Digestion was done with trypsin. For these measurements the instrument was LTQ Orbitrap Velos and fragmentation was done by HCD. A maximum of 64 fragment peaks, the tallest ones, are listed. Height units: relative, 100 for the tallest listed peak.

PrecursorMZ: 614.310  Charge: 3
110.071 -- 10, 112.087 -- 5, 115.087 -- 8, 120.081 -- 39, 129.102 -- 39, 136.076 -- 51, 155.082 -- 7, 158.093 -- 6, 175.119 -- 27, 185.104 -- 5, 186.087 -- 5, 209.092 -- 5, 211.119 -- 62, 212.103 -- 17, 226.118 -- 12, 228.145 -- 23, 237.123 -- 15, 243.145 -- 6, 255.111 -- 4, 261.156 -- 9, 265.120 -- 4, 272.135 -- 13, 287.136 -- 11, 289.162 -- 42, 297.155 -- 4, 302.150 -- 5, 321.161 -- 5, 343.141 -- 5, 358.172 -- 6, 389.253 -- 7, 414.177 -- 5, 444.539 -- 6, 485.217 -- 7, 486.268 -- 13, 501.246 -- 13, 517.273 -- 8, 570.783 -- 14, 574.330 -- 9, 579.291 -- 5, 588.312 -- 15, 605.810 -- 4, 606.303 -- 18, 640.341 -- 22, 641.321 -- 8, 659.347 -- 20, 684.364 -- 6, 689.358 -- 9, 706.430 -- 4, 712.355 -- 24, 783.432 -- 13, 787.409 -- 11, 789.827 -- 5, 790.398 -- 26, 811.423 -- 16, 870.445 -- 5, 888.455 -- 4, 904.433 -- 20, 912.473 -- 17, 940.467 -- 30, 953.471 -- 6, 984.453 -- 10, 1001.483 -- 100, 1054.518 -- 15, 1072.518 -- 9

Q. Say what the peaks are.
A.
- 261.156: y2
- 389.253: y3
- 574.330: y5
- 689.358: y6
- 790.398: y7
- 953.471: y8
- 1054.518: y9
- 486.268: b5
- 640.341: b7
- 787.409: b8
- 888.455: b9
- 129.102: y1-H2O
- 243.145: y2-H2O
- 870.445: b9-H2O
- 226.118: internal APG
- 287.136: internal TGQ
- 297.155: internal QAP
- 302.150: internal PGF
- 358.172: internal TGQA
- 120.081: F immonium
- 136.076: Y immonium

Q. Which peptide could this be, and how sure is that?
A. KTGQAPGFTYTDANKNK (very strong, 99%)

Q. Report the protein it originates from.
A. Cytochrome c (CYCS, P00004, Equus caballus), residues 40 to 56.

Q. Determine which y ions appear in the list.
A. y2, y3, y5, y6, y7, y8 and y9.